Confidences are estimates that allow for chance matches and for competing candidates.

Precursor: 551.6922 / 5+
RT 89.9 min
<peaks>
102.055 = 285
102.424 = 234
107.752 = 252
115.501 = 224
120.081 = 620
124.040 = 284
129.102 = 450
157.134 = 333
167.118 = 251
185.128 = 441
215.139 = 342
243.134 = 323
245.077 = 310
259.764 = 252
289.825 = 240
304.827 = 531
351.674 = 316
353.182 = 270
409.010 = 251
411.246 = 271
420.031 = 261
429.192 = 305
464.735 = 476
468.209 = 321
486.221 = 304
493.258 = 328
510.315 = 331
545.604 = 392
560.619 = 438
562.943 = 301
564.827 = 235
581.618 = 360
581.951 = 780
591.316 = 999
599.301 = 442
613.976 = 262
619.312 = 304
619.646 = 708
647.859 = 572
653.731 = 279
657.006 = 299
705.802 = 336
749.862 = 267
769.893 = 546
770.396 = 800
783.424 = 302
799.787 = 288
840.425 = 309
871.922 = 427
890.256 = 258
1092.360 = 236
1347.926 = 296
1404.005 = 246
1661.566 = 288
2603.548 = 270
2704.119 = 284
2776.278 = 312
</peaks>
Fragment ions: 411.246: y3 +VHR, 510.315: y4 +V, 591.316: y10(2+), 647.859: y11(2+) +L, 769.893: y13(2+) +DE, 871.922: y15(2+) +GM(ox), 581.618: y15(3+), 619.312: y16(3+) +L, 657.006: y17(3+) +I, 243.134: b2 +EL, 486.221: b4 +QD, 599.301: b5 +I, 783.424: b7 +IA, 353.182: b3-H2O, 468.209: b4-H2O, 102.055: a1, 215.139: a2, 581.951: y15(3+) M+1, 619.646: y16(3+) M+1, 770.396: y13(2+) M+1
Proposed peptide: ELQDIIAILGM(ox)DELGEEDKLVVHR as its M+3 isotope [90%]
Modifications: oxidation on M11; Chemical formula: C119H199N31O41S; Matched intensity: 44%; Bond coverage: 11 of 23; Protein match: ATP synthase subunit beta (atpD, P37809); Protein positions: 379-402; Measured neutral mass: 2753.425 Da (M+3 peak); Order taken from the database: E1-L2, Q3-D4, I6-A7, G10-M11, D12-E13, G15-L20, V22-R24

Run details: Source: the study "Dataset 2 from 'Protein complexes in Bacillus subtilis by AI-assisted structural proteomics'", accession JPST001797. This one is from Bacillus subtilis subsp. subtilis str. 168. Sample details: strain: 168; material: cell debris (insoluble fraction); treatment: in-cell crosslinking with DSSO; fraction: SCX 7. Proteins were digested with trypsin. The data come from Q Exactive HF.